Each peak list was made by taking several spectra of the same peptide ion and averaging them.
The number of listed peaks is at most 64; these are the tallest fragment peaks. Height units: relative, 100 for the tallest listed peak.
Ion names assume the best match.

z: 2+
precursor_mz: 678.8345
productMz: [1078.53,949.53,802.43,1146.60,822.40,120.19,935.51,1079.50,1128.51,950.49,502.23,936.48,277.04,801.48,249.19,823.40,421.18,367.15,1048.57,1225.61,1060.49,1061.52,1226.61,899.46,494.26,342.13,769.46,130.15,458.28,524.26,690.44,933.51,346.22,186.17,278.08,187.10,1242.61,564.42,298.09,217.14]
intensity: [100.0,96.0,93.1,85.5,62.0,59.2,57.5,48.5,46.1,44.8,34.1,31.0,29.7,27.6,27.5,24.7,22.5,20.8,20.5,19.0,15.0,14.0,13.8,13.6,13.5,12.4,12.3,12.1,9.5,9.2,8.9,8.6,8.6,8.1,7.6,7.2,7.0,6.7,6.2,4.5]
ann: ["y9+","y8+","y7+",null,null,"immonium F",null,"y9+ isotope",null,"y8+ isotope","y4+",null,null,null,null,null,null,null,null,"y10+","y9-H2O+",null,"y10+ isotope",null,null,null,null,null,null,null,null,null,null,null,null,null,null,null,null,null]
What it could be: {"MFEFSNVDVLR": 0.99}
Stretches of unproven order: S5-V7, D8-R11

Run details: Taxon: Zea mays. Fragmentation used: HCD. Fragment masses are of low resolution, good to about 0.5 m/z.